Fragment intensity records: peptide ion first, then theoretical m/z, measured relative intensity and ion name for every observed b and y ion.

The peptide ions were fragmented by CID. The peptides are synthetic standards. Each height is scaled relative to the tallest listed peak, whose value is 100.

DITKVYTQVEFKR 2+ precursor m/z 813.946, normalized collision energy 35
-----
229.1183/1 [b2];
303.2139/1 [y2];
330.1660/2 [b3];
411.2238/1 [b7++];
450.2823/5 [y3];
454.2534/1 [y7++];
458.2609/3 [b4];
475.2531/1 [b8++];
557.3293/10 [b5];
579.3250/4 [y4];
585.3193/3 [y9++];
589.3086/1 [b10++];
649.3668/9 [y10++];
678.3933/4 [y5];
699.8906/11 [y11++];
720.3926/5 [b6];
756.4327/100 [y12++];
806.4519/6 [y6];
821.4404/1 [b7];
907.4996/12 [y7];
949.4989/2 [b8];
1048.5674/1 [b9];
1070.5629/35 [y8];
1169.6313/18 [y9];
1177.6100/2 [b10];
1297.7263/2 [y10];
1324.6783/2 [b11];
1398.7739/1 [y11];
1452.7733/9 [b12]
-----

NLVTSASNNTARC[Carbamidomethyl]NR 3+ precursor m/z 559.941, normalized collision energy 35
-----
175.1190/1 [y1];
225.0999/1 [y3++];
228.1343/9 [b2];
289.1619/1 [y2];
303.1505/1 [y4++];
327.2027/13 [b3];
338.6690/1 [y5++];
389.1928/1 [y6++];
428.2504/2 [b4];
446.2143/1 [y7++];
449.1925/1 [y3];
503.2358/2 [y8++];
515.2824/1 [b5];
546.7518/6 [y9++];
582.2703/5 [y10++];
586.3195/1 [b6];
605.2936/1 [y4];
615.3153/1 [b12++];
625.7864/11 [y11++];
673.3515/1 [b7];
676.3102/49 [y12++];
676.3307/49 [y5];
695.3306/1 [b13++];
725.8444/100 [y13++];
752.3521/1 [b14++];
777.3784/1 [y6];
782.3865/1 [y14++];
787.3945/5 [b8];
891.4214/1 [y7];
901.4374/1 [b9];
1002.4850/1 [b10];
1005.4643/1 [y8]
-----

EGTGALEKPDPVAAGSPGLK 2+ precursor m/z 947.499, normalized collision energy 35
-----
288.1190/1 [b3];
317.2183/1 [y3];
345.1405/1 [b4];
414.2711/16 [y4];
416.1776/1 [b5];
448.7636/1 [y10++];
501.3031/3 [y5];
506.2771/1 [y11++];
529.2617/2 [b6];
548.2695/1 [b11++];
554.8035/1 [y12++];
558.3246/8 [y6];
597.8037/1 [b12++];
618.8510/4 [y13++];
629.3617/9 [y7];
633.3223/1 [b13++];
658.3043/5 [b7];
683.3723/1 [y14++];
697.3515/1 [b15++];
700.3988/10 [y8];
739.9143/4 [y15++];
775.4329/3 [y16++];
786.3992/7 [b8];
789.3939/1 [b17++];
799.4672/2 [y9];
803.9436/2 [y17++];
817.9047/1 [b18++];
854.4674/5 [y18++];
874.4467/4 [b19++];
882.9781/20 [y19++];
883.4520/20 [b9];
896.5200/99 [y10];
998.4789/54 [b10];
1011.5469/5 [y11];
1095.5317/1 [b11];
1108.5997/100 [y12];
1194.6001/5 [b12];
1236.6947/30 [y13];
1265.6372/6 [b13];
1336.6743/5 [b14];
1365.7373/14 [y14];
1393.6958/3 [b15];
1478.8213/7 [y15];
1480.7278/14 [b16];
1549.8584/1 [y16];
1577.7805/1 [b17];
1606.8799/1 [y17];
1634.8020/1 [b18];
1747.8861/2 [b19]
-----

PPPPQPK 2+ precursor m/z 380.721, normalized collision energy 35
-----
147.1128/15 [y1];
195.1128/1 [b2];
235.1421/2 [y4++];
244.1656/58 [y2];
292.1656/1 [b3];
332.1949/3 [y6++];
372.2242/100 [y3];
389.2183/3 [b4];
469.2769/1 [y4];
517.2769/74 [b5];
566.3297/1 [y5];
614.3297/15 [b6];
663.3824/1 [y6]
-----

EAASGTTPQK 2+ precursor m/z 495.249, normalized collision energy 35
-----
147.1128/11 [y1];
201.0870/24 [b2];
272.1241/12 [b3];
275.1714/6 [y2];
287.6634/4 [y5++];
316.1741/4 [y6++];
359.6901/14 [y7++];
372.2242/90 [y3];
395.2087/36 [y8++];
416.1776/21 [b5];
430.7273/7 [y9++];
473.2718/100 [y4];
517.2253/7 [b6];
574.3195/36 [y5];
618.2729/12 [b7];
631.3409/85 [y6];
715.3257/3 [b8];
718.3730/55 [y7];
789.4101/41 [y8];
843.3843/13 [b9];
860.4472/3 [y9]
-----

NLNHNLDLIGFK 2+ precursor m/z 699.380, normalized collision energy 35
-----
228.1343/10 [b2];
294.1812/10 [y2];
342.1772/6 [b3];
346.7025/2 [y6++];
351.2027/46 [y3];
353.6852/1 [b6++];
403.2445/5 [y7++];
411.1987/4 [b7++];
460.2660/1 [y8++];
464.2867/24 [y4];
467.7407/4 [b8++];
479.2361/24 [b4];
524.2827/8 [b9++];
528.7955/36 [y9++];
577.3708/94 [y5];
585.8170/79 [y10++];
593.2791/29 [b5];
642.3589/37 [y11++];
692.3978/30 [y6];
706.3631/5 [b6];
805.4818/37 [y7];
821.3900/56 [b7];
919.5247/100 [y8];
934.4741/17 [b8];
1047.5582/52 [b9];
1056.5836/65 [y9];
1104.5796/16 [b10];
1170.6266/40 [y10];
1251.6481/21 [b11]
-----

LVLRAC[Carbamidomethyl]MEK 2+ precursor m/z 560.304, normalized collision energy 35
-----
213.1598/8 [b2];
276.1554/7 [y2];
277.1947/2 [b5++];
284.1169/1 [y4++];
319.6355/1 [y5++];
326.2438/1 [b3];
357.2100/2 [b6++];
407.1959/8 [y3];
422.7302/2 [b7++];
454.2281/22 [y7++];
482.3449/12 [b4];
487.2515/3 [b8++];
503.7623/29 [y8++];
553.3820/6 [b5];
567.2265/3 [y4];
638.2637/12 [y5];
713.4127/21 [b6];
794.3647/8 [y6];
844.4532/48 [b7];
907.4488/34 [y7];
973.4958/100 [b8];
1006.5172/3 [y8]
-----

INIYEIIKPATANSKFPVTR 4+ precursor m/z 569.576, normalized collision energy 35
-----
175.1190/1 [y1];
228.1343/19 [b2];
236.6475/1 [y4++];
276.1666/1 [y2];
310.1818/1 [y5++];
340.5259/1 [y9+++];
341.2183/5 [b3];
374.2085/1 [y10+++];
374.2292/1 [y6++];
375.2350/1 [y3];
417.7452/1 [y7++];
472.2878/4 [y4];
472.9368/7 [y13+++];
494.2973/1 [b8++];
504.2816/1 [b4];
510.6315/4 [y14+++];
548.3262/9 [y15+++];
552.9822/2 [b15+++];
560.8091/6 [y10++];
578.3422/1 [b10++];
591.3403/12 [y16+++];
596.3276/1 [y11++];
619.3562/4 [y5];
633.3243/2 [b5];
634.3559/2 [b17+++];
644.8541/17 [y12++];
645.6948/100 [y17+++];
664.3846/1 [b12++];
667.3787/1 [b18+++];
708.9016/2 [y13++];
721.4038/100 [y19+++];
721.4061/100 [b13++];
746.4083/2 [b6];
747.4512/3 [y6];
764.9221/1 [b14++];
765.4435/3 [y14++];
821.9856/2 [y15++];
834.4832/1 [y7];
859.4924/3 [b7];
886.5069/2 [y16++];
948.5261/1 [y8];
968.0386/2 [y17++];
987.5873/1 [b8];
1000.5644/1 [b18++];
1019.5632/1 [y9];
1024.5806/1 [y18++];
1081.6021/1 [y19++];
1084.6401/1 [b9];
1120.6110/1 [y10];
1288.7008/1 [y12];
1327.7620/1 [b12];
1528.8369/1 [b14];
1529.8799/1 [y14]
-----

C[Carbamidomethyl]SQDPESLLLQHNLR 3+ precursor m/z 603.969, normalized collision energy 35
-----
175.1190/2 [y1];
248.0699/8 [b2];
270.1561/2 [y4++];
288.2030/4 [y2];
334.1854/1 [y5++];
376.1285/8 [b3];
390.7274/15 [y6++];
402.2459/9 [y3];
447.2694/8 [y7++];
491.1555/22 [b4];
539.3049/12 [y4];
547.3275/16 [y9++];
588.2083/7 [b5];
611.8488/1 [y10++];
660.3751/100 [y11++];
667.3634/15 [y5];
717.8886/64 [y12++];
761.8514/4 [b13++];
780.4475/17 [y6];
781.9179/42 [y13++];
804.2828/5 [b7];
818.3934/17 [b14++];
825.4339/21 [y14++];
893.5316/4 [y7];
917.3669/4 [b8];
1006.6156/5 [y8];
1030.4509/4 [b9];
1093.6477/2 [y9];
1143.5350/1 [b10];
1271.5936/1 [b11];
1319.7430/1 [y11]
-----

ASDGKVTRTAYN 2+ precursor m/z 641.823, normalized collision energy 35
-----
274.1034/2 [b3];
296.1241/7 [y2];
330.1716/2 [b7++];
331.1248/5 [b4];
367.1612/1 [y3];
408.2221/5 [b8++];
412.7167/4 [y7++];
458.7460/3 [b9++];
459.2198/25 [b5];
468.2089/7 [y4];
476.7642/11 [y8++];
494.2645/28 [b10++];
505.2749/67 [y9++];
558.2882/37 [b6];
562.7884/38 [y10++];
575.7962/96 [b11++];
606.3044/15 [y11++];
624.3100/92 [y5];
659.3359/5 [b7];
725.3577/69 [y6];
815.4370/13 [b8];
824.4261/100 [y7];
916.4847/5 [b9];
952.5211/7 [y8];
987.5218/29 [b10];
1009.5425/4 [y9];
1124.5695/3 [y10];
1150.5851/7 [b11];
1211.6014/1 [y11]
-----

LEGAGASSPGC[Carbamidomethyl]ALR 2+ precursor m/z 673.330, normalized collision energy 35
-----
243.1339/9 [b2];
288.2030/6 [y2];
300.1554/9 [b3];
359.2401/6 [y3];
371.1925/15 [b4];
380.6922/2 [y7++];
424.2082/2 [y8++];
428.2140/9 [b5];
459.7267/4 [y9++];
488.2375/5 [y10++];
499.2511/28 [b6];
519.2708/5 [y4];
552.2667/61 [y12++];
576.2922/13 [y5];
586.2831/15 [b7];
616.7880/18 [y13++];
760.3770/86 [y7];
770.3679/7 [b9];
827.3893/3 [b10];
847.4091/100 [y8];
918.4462/25 [y9];
975.4677/59 [y10];
987.4200/5 [b11];
1046.5048/6 [y11];
1058.4572/3 [b12];
1103.5262/18 [y12];
1171.5413/7 [b13];
1232.5688/1 [y13]
-----

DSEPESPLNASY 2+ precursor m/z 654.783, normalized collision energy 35
-----
203.0663/1 [b2];
269.1132/8 [y2];
332.1089/10 [b3];
340.1503/3 [y3];
429.1616/4 [b4];
454.1932/16 [y4];
558.2042/15 [b5];
567.2773/5 [y5];
645.2362/100 [b6];
664.3301/55 [y6];
742.2890/4 [b7];
751.3621/27 [y7];
855.3730/9 [b8];
880.4047/3 [y8];
969.4160/8 [b9];
977.4575/30 [y9];
1040.4531/12 [b10];
1106.5000/2 [y10];
1127.4851/40 [b11]
-----